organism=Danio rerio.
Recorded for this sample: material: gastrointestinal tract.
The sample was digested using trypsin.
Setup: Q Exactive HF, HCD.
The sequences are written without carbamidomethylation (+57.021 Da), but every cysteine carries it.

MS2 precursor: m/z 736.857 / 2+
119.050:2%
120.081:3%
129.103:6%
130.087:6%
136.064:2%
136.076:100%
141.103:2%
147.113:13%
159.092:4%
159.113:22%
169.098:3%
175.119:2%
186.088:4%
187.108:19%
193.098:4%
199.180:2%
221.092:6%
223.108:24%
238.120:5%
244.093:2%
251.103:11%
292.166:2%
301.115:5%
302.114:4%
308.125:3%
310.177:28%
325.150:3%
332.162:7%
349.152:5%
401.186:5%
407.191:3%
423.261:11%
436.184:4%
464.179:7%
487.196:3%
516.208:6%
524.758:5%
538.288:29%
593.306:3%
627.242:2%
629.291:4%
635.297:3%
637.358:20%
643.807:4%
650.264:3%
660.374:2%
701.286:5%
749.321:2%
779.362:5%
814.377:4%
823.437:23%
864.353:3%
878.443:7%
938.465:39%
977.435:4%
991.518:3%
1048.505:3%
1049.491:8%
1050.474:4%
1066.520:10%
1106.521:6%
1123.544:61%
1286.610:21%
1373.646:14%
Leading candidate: VSYGQDWVDIYK
Posterior probability: 0.99
Runners-up: none close
Molecular formula: C69H97N15O21
Monoisotopic mass: 1471.6983 Da
Bond coverage: 11 of 11
Protein match: Beta-hexosaminidase (hexb, A0A8M2BJ34)
Protein positions: 438-449
Species: Danio rerio
Measured neutral mass: 1471.699 Da
Fragment ions:
129.103,y1-H2O
130.087,y1-NH3
136.076,imm(Y)
147.113,y1
159.092,imm(W)
159.113,a2
169.098,b2-H2O
186.088,int. GQ
187.108,b2
193.098,int. YG-CO
221.092,int. YG
223.108,int. SY-CO
244.093,int. QD
251.103,int. SY
292.166,y2-H2O
301.115,int. GQD
302.114,int. DW
308.125,int. SYG
310.177,y2
332.162,b3-H2O
349.152,int. YGQ
401.186,int. DWV
407.191,b4
423.261,y3
436.184,int. SYGQ
464.179,int. YGQD
487.196,int. GQDW
516.208,int. DWVD
524.758,y8-H2O²⁺
538.288,y4
635.297,y10-NH3²⁺
637.358,y5
643.807,y10²⁺
823.437,y6
938.465,y7
1048.505,y8-H2O
1049.491,y8-NH3
1066.520,y8
1106.521,y9-NH3
1123.544,y9
1286.610,y10
1373.646,y11